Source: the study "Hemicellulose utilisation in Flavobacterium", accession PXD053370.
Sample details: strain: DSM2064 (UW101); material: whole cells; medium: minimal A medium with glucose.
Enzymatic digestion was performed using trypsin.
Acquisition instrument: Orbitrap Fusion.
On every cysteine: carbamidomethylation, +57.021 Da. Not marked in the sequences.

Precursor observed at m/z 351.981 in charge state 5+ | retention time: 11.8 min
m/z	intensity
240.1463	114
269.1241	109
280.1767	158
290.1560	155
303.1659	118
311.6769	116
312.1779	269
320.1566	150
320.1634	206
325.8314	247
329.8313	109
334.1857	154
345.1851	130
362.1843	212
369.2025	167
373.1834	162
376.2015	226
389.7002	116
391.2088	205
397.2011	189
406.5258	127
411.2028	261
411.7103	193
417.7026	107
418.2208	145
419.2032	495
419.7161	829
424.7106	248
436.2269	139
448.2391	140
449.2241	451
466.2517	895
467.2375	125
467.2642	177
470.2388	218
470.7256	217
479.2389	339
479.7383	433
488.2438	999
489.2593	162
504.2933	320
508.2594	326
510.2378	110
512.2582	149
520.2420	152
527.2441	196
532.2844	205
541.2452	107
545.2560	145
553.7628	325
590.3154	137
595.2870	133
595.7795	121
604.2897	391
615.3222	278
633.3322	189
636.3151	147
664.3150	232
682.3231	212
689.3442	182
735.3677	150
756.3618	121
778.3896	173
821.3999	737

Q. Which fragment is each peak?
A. y2 +HR 312.1779, y3 +G 369.2025, y4 +P 466.2517, y5(2+) +R 311.6769, y6(2+) +E 376.2015, y7(2+) +S 419.7161, y8(2+) +H 488.2438, y8(3+) 325.8314, y9(2+) +M 553.7628, y10(2+) +T 604.2897, y12(2+) +GL 689.3442, b4 436.2269, b7(2+) +LTM 391.2088, y4-H2O 448.2391, y4-NH3 449.2241, y5-NH3(2+) 303.1659, y7-NH3 821.3999, y7-NH3(2+) 411.2028, y8-H2O(2+) 479.2389, y8-NH3(2+) 479.7383, y9-NH3(2+) 545.2560, y10-H2O(2+) 595.2870, y10-NH3(2+) 595.7795, b3-NH3 362.1843, b4-H2O 418.2208, b4-NH3 419.2032, b5-NH3 532.2844, b6-NH3 633.3322, internal SER 373.1834, internal HSER 510.2378

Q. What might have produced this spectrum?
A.
- QLHGLTMHSERPGHR (0.99)